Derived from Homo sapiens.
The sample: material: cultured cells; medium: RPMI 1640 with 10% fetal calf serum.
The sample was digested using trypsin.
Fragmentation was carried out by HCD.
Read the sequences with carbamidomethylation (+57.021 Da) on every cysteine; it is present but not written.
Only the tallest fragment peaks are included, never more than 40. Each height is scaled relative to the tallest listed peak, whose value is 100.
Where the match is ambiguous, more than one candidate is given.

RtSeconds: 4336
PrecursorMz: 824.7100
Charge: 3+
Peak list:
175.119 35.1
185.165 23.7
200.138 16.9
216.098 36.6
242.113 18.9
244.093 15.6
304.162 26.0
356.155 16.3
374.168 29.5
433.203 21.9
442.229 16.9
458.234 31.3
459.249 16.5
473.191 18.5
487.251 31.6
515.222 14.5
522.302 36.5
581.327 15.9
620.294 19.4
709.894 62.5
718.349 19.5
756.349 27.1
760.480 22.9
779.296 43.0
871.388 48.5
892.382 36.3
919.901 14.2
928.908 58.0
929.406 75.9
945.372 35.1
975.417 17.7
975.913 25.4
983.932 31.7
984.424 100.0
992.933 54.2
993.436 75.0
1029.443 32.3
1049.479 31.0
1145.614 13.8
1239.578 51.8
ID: ASTNIQDTEGNTPLHLACDEER with an M+1 precursor [90%]
Formula: C99H159N31O41S | Cleavages seen: 12 of 21 | Protein: 26S proteasome non-ATPase regulatory subunit 10 (PSMD10, O75832) | Position in protein: 163-184 | Taxon: Homo sapiens | Order not shown by the fragments: A1-N4, T8-E9, G10-T12, P13-L14, A17-D19
Peaks accounted for: y17-NH3++ = 984.42, y16++ iso1 = 929.41, y17++ iso1 = 993.44, y16++ = 928.91, y17++ = 992.93, y10+ = 1239.58, y15++ = 871.39, y6+ = 779.30, int. TN = 216.10, y7+ = 892.38, y1+ = 175.12, y8+ = 1029.44, y17-H2O++ = 983.93, b5+ = 487.25, y18++ = 1049.48, b4+ = 374.17, y13++ = 756.35, y2+ = 304.16, y3+ = 433.20, y10++ = 620.29, b3-H2O+ = 242.11, b4-H2O+ = 356.16, int. QD = 244.09, y8++ = 515.22, y16-H2O++ = 919.90